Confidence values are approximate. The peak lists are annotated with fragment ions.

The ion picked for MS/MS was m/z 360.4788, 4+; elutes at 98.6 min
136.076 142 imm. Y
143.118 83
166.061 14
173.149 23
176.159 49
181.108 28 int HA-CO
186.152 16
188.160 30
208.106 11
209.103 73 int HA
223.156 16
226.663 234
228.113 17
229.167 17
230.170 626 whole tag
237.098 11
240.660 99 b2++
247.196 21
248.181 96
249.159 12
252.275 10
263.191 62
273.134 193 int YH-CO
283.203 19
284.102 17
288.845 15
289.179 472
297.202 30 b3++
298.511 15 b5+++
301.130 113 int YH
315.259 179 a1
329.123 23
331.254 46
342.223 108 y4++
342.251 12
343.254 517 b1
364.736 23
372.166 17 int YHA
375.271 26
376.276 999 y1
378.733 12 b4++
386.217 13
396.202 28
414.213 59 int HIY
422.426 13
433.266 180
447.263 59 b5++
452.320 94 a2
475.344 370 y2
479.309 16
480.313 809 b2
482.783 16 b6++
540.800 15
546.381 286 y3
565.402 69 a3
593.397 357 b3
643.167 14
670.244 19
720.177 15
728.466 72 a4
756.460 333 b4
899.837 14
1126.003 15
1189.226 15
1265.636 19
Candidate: (tmt)-LHIYHAVK(tmt), 0.99
Theoretical neutral mass: 1437.8862 Da | Intensity explained: 76% | Cleavages seen: 7 of 7 | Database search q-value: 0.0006 | Taxon: Homo sapiens | Precursor neutral mass: 1437.886 Da | Specificity: one end was not made by the enzyme | Residues the ladder does not order: none

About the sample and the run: The biological material was derived from Homo sapiens. The sample: material: lung tissue; clinical group: never-smoker lung adenocarcinoma without EGFR or ALK alteration; extract: tryptic peptides, high-pH reversed-phase fraction, global proteome; fraction: 1. Proteins were digested with trypsin. Tandem mass spectra were obtained on Q Exactive by means of HCD fragmentation.